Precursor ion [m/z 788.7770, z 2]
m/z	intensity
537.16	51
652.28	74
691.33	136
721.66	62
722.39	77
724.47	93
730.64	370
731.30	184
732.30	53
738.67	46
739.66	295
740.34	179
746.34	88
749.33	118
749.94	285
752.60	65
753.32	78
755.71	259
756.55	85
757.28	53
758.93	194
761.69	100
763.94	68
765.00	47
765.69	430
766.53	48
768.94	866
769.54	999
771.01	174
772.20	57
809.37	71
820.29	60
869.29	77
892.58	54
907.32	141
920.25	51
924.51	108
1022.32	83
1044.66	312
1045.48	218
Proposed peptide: EFDYDS(+79.97)PHGLDSD (55%); else EFDYDSPHGLDS(+79.97)D (35%)
Same sequence; the site is what is uncertain.
Source protein: Probable RNA polymerase II nuclear localization protein SLC7A6OS (Slc7a6os, Q7TPE5); Protein's organism: Mus musculus
Peak assignments for the first candidate:
m/z 537.16: b4-H2O
m/z 652.28: b5-H2O
m/z 724.47: y12++
m/z 740.34: y7
m/z 809.37: y8-H3PO4
m/z 907.32: y8
m/z 924.51: y9-H3PO4
m/z 1022.32: y9

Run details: Biological source: Mus musculus. Recorded for this sample: material: hippocampus; time: 9 months of age; extract: TiO2-enriched phosphopeptides. Protease used: trypsin. Run on LTQ Orbitrap Elite, fragmented with CID. Low-resolution MS/MS; allow 0.5 m/z on fragment masses.